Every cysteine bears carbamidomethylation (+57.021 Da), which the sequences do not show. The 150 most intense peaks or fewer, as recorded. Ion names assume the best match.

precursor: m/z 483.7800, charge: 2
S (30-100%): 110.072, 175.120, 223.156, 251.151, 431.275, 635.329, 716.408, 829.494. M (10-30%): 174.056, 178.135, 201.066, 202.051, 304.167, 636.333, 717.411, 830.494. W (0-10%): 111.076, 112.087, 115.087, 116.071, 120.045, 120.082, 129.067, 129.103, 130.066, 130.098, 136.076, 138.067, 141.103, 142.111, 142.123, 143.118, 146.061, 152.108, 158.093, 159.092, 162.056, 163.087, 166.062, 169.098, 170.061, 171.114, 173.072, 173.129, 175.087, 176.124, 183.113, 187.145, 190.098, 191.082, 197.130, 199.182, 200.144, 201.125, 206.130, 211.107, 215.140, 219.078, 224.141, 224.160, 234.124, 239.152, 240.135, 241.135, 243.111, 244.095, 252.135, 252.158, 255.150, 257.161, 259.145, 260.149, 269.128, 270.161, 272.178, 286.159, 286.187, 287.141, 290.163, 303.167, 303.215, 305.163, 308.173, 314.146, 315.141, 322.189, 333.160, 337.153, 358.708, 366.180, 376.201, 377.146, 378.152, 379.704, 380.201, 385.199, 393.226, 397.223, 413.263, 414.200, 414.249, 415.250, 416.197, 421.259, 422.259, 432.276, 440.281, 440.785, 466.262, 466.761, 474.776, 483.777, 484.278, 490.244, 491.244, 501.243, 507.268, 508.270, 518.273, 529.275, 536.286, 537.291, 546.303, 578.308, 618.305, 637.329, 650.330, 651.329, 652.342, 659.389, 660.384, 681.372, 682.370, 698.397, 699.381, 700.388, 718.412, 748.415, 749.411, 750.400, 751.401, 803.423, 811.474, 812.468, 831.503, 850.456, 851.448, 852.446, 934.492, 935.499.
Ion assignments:
mz,ion
175.120,y1 +R
303.215,y2 +K
431.275,y3 +Q
546.303,y4 +D
659.389,y5 +L
716.408,y6 +G
358.708,y6++
829.494,y7 +L
251.151,b2 +HL
308.173,b3 +G
421.259,b4 +L
536.286,b5 +D
158.093,y1-NH3
286.187,y2-NH3
413.263,y3-H2O
414.249,y3-NH3
529.275,y4-NH3
698.397,y6-H2O
699.381,y6-NH3
290.163,b3-H2O
518.273,b5-H2O
223.156,a2
474.776,prec-H2O++
483.777,prec++
143.118,int(LG-CO)
171.114,int(LG)
244.095,int(DQ)
257.161,int(QK)
414.200,int(GLDQ)
110.072,Imm-H
112.087,Imm-R-NH3
111.076,Imm-H iso1
176.124,y1 iso1
224.160,a2 iso1
415.250,y3-NH3 iso1
432.276,y3 iso1
484.278,prec++ iso1
537.291,b5 iso1
700.388,y6-NH3 iso1
717.411,y6 iso1
718.412,y6 iso2
830.494,y7 iso1
831.503,y7 iso2
Match: HLGLDQKR
Match probability: 99%
Could also be: none
Modified residues: none
Molecular formula: C41H71N15O12
Calculated mass: 965.5407 Da
Precursor error: +4.9 ppm
Explained intensity: 58%
Bonds covered: 7 of 7
Organism: Homo sapiens
Neutral mass: 965.545 Da

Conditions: The sample comes from Homo sapiens. Fragmented by HCD.